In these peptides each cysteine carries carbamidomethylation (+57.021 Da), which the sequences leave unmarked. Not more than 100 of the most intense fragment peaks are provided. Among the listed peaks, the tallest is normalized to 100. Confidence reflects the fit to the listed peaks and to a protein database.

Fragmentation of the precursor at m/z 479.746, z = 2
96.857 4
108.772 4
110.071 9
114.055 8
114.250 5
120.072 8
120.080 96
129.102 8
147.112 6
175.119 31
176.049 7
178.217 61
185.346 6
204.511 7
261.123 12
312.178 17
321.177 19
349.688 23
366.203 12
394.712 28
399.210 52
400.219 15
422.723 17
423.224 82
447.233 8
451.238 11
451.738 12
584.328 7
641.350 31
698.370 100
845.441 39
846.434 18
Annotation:
175.119,y1 +R
312.178,y2 +H
399.210,y3 +S
641.350,y4 +K[GG]
321.177,y4++
698.370,y5 +G
349.688,y5++
845.441,y6 +F
423.224,y6++
114.055,b1 +[Acetyl]-A
261.123,b2 +F
447.233,internal FGK[GG]
110.071,Imm-H
120.080,Imm-F
Top candidate: [Acetyl]-AFGK[GG]SHR (0.99)
Elemental formula: C41H63N15O12
Theoretical neutral mass: 957.4781 Da
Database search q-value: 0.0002
Taxon: Homo sapiens
Precursor neutral mass: 957.477 Da

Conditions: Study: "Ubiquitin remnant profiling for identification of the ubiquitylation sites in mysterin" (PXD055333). This one is from Homo sapiens. Experimental condition: strain: HEK293T; material: cells; genotype: mysterin wild type overexpression; extract: K-ε-GG ubiquitin remnant peptide enrichment. The protein sample was treated with trypsin for digestion. The measurements used Orbitrap Fusion Lumos as the mass spectrometer and HCD for fragmentation.